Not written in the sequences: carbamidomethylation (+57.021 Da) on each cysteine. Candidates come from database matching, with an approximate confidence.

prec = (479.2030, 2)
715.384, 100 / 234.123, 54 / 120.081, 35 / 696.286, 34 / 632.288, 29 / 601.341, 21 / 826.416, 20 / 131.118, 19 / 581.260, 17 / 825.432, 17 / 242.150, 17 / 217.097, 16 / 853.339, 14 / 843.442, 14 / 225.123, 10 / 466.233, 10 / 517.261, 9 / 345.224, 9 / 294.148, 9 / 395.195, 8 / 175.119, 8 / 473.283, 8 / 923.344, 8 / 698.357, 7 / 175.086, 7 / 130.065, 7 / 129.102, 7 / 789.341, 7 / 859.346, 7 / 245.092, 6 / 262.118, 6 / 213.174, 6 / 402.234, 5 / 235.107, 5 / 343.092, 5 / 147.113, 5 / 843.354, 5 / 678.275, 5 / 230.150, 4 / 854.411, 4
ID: NFDDATM(ox)K, almost certain
Calculated mass: 956.3909 Da
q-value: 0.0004
Species: Homo sapiens
Neutral mass: 956.391 Da
Order not shown by the fragments: none
Fragment assignments: 147.113 = y1; 294.148 = y2; 395.195 = y3; 466.233 = y4; 581.260 = y5; 696.286 = y6; 843.354 = y7; 262.118 = b2; 129.102 = y1-H2O; 230.150 = y2-CH4SO; 402.234 = y4-CH4SO; 517.261 = y5-CH4SO; 632.288 = y6-CH4SO; 678.275 = y6-H2O; 245.092 = b2-NH3; 234.123 = a2; 120.081 = imm F

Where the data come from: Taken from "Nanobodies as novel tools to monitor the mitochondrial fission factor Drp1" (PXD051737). The sample material stems from Homo sapiens. Conditions of this sample: strain: U2OS; material: cell lysate pull-down (bound fraction); extract: nanotrap immunoprecipitation. Protease for the digest: trypsin. The instrument used was Q Exactive HF. Fragments with a clear isotope pattern were recalculated as singly charged ions.